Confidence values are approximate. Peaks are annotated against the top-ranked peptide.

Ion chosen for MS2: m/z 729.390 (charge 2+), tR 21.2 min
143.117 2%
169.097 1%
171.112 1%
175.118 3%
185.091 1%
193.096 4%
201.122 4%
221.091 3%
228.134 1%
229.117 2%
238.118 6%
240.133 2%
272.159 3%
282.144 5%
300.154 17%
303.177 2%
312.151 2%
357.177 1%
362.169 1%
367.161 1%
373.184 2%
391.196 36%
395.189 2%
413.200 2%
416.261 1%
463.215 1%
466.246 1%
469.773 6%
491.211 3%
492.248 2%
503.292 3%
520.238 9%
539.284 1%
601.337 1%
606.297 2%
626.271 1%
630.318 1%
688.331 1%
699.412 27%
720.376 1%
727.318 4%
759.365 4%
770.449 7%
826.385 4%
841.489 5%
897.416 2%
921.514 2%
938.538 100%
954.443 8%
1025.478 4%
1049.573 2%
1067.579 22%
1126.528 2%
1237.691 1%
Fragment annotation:
internal PA: 169.097
y1: 175.118
internal SI: 201.122
internal PAA: 240.133
y2: 303.177
b3-H2O: 373.184
b3: 391.196
y3: 416.261
y9(2+): 469.773
a4: 492.248
y4: 503.292
b4: 520.238
b6: 688.331
y6: 699.412
b7: 759.365
y7: 770.449
y8: 841.489
y9-NH3: 921.514
y9: 938.538
y10-H2O: 1049.573
y10: 1067.579
Likeliest peptide: [+42.0106]-GYKEPAAPVSIQR, 0.80; alternatively GYK[+42.0106]EPAAPVSIQR, 0.15

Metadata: Species sampled: Homo sapiens. Protein amino groups acetylated, ubiquitin removed by USP2 catalytic core, freed lysine amines chemically tagged; ubiquitinated peptides isolated by COFRADIC fractionation; LC-MS/MS on Q Exactive. Conditions of this sample: run type: fraction series; strain: Jurkat; material: cell lysate; extract: ubiquitinated peptides (COFRADIC enrichment); method: Q Exactive. The fragmentation method was HCD.